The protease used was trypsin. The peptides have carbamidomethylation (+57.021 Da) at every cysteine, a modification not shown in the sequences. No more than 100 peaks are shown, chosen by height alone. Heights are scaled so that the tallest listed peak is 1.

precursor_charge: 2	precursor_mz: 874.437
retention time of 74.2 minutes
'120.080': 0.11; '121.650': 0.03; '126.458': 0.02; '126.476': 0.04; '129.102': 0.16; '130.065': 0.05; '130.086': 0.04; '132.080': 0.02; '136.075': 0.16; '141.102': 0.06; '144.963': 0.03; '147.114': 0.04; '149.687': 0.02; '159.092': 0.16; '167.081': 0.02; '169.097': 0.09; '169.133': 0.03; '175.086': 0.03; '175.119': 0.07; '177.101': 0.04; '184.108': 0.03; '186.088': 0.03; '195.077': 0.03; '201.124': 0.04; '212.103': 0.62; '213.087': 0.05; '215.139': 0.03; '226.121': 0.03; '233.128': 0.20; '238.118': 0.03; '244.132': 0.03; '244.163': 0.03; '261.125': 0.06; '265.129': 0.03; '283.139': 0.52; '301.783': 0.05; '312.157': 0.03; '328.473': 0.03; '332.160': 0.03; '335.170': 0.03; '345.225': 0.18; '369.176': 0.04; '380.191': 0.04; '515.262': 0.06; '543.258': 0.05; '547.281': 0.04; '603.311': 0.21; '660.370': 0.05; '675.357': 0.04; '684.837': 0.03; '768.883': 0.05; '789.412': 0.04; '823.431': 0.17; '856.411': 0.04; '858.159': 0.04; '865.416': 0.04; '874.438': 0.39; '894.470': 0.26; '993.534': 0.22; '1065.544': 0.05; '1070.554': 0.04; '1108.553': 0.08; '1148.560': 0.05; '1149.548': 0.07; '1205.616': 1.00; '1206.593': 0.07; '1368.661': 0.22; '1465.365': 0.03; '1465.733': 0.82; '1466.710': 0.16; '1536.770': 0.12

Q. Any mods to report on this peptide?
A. No, none.

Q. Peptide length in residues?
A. The peptide has 16 residues.

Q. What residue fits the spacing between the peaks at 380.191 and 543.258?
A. It works out to 163.067, which fits tyrosine (Y) (residue mass 163.063).

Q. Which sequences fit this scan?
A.
1. PNAPYPDVAYLSDLGR | near certain, 99%

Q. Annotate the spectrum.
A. [(1205.616, "y11"), (1465.733, "y13"), (212.103, "b2"), (283.139, "b3"), (874.438, "prec²⁺"), (894.470, "y8"), (1368.661, "y12"), (993.534, "y9"), (603.311, "y11²⁺"), (233.128, "internal PY-CO"), (345.225, "y3"), (823.431, "y7"), (136.075, "immonium Y"), (1536.770, "y14"), (169.097, "internal AP"), (1108.553, "y10"), (175.119, "y1"), (515.262, "a5"), (261.125, "internal PY"), (141.102, "internal AP-CO"), (768.883, "y14²⁺"), (213.087, "internal PD"), (543.258, "b5"), (660.370, "y6"), (865.416, "prec-H2O²⁺"), (201.124, "internal LS"), (547.281, "y5"), (380.191, "b4"), (184.108, "a2"), (684.837, "y12²⁺"), (186.088, "internal NA"), (265.129, "b3-H2O"), (332.160, "internal APY"), (195.077, "b2-NH3"), (312.157, "internal PDV")]

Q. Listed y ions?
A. y1, y3, y5, y6, y7, y8, y9, y10, y11, y12, y13 and y14.